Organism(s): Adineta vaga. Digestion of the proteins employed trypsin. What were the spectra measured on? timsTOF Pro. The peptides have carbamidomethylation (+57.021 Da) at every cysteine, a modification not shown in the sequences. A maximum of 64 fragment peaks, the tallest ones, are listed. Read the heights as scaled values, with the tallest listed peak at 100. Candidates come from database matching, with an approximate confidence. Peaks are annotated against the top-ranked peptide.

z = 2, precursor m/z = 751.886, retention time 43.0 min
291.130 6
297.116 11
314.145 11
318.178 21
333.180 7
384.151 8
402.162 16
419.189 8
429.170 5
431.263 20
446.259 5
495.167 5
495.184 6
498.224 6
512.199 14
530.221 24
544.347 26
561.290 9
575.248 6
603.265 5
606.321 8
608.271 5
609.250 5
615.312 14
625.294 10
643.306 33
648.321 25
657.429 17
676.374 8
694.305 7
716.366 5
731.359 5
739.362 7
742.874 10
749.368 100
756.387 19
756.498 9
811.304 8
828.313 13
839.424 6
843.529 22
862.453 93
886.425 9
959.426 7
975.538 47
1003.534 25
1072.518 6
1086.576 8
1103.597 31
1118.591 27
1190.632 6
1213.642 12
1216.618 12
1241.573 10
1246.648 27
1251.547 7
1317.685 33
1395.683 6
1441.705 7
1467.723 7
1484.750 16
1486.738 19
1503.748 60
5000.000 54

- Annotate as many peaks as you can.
  1317.685,y13+
1118.591,y10+
1246.648,y12+
544.347,y5+
843.529,y8+
318.178,y3+
431.263,y4+
657.429,y6+
615.312,y12-NH3++
314.145,b4+
297.116,b4-NH3+
742.874,precursor-H2O++
756.498,y7+
959.426,b10+
1072.518,b11+
716.366,y14++

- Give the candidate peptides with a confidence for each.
  ANAGADCSVILIGNK - confident, 99%
Probably co-isolated: TDGQQTIISDIDAK/2 at m/z 752.88, with y3+ 333.180, b4+ 402.162, y4+ 446.259, b5+ 530.221, y5+ 561.290, y6+ 648.321, y9+ 975.538, y10+ 1103.597